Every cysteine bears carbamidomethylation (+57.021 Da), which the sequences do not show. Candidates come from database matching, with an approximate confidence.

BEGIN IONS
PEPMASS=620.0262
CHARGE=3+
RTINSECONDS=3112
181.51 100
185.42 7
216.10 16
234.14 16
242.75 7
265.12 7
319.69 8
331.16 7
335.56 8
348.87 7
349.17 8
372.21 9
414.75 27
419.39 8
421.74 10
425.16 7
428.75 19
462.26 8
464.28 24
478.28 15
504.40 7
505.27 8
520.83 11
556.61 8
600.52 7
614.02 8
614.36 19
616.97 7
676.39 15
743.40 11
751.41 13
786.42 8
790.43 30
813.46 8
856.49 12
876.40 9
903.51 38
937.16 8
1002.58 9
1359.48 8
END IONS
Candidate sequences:
#1 IRDKTEIVINTLLDSK: 99%
Chemical formula: C81H144N22O27
Precursor error: -0.2 ppm
Bond coverage: 9 of 15
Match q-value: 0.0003
Protein match: Central apparatus associated protein C1a-86 (CHLRE_02g112100v5, Q45QX3)
Protein positions: 380-395
Order taken from the database: I1-T5, T11-L12, S15-K16
Peak annotations: [(234.14, "y2"), (349.17, "y3"), (462.26, "y4"), (676.39, "y6"), (790.43, "y7"), (903.51, "y8"), (1002.58, "y9"), (614.36, "b5"), (743.40, "b6"), (372.21, "b6^2"), (856.49, "b7"), (428.75, "b7^2"), (478.28, "b8^2"), (331.16, "y3-H2O"), (614.02, "p-H2O^3"), (216.10, "internal-NT")]

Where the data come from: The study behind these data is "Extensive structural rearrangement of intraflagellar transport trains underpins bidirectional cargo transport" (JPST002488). Sample source (organism): Chlamydomonas reinhardtii. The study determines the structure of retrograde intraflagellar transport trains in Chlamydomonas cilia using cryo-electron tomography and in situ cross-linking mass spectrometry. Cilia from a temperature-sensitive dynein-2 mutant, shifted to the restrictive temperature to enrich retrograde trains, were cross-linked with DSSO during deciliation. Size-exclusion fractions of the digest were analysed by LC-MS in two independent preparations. Sample details: strain: CC-4422 (dhc1b-3, mt+); genotype: dhc1b-3 temperature-sensitive dynein-2 heavy chain mutant; material: cilia; treatment: 34 °C for 10 hours, in situ DSSO cross-linking; medium: Tris-acetate-phosphate (TAP); extract: DSSO cross-linked peptides, size exclusion chromatography fraction; fraction: SEC B12. The proteins were cleaved with trypsin. Acquisition was done on Orbitrap Eclipse.